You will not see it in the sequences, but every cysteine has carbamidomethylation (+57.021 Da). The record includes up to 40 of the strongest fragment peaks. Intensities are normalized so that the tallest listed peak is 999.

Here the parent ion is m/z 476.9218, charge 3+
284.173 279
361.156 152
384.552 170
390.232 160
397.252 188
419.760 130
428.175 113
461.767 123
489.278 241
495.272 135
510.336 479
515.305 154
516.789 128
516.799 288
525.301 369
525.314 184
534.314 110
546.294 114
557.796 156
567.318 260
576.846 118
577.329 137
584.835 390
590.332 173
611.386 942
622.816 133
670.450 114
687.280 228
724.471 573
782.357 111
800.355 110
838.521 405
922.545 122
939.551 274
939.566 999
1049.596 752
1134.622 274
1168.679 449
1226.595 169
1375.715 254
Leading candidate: EMTQTNLTLLHK - secure, 99%
Calculated monoisotopic mass: 1427.7442 Da
Intensity explained: 62%
Bond coverage: 9 of 11
Measured neutral mass: 1427.744 Da
Annotated peaks: 284.173 y2 | 397.252 y3 | 510.336 y4 | 611.386 y5 | 724.471 y6 | 838.521 y7 | 419.760 y7++ | 939.566 y8 | 534.314 y9++ | 1168.679 y10 | 584.835 y10++ | 922.545 y8-NH3 | 461.767 y8-NH3++ | 1049.596 y9-H2O | 525.314 y9-H2O++ | 687.280 b6-H2O | 800.355 b7-H2O | 361.156 internal MTQ

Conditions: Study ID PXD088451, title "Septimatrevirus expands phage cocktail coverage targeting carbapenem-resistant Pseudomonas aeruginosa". Proteolytic enzyme: trypsin. For these measurements the instrument was timsTOF HT.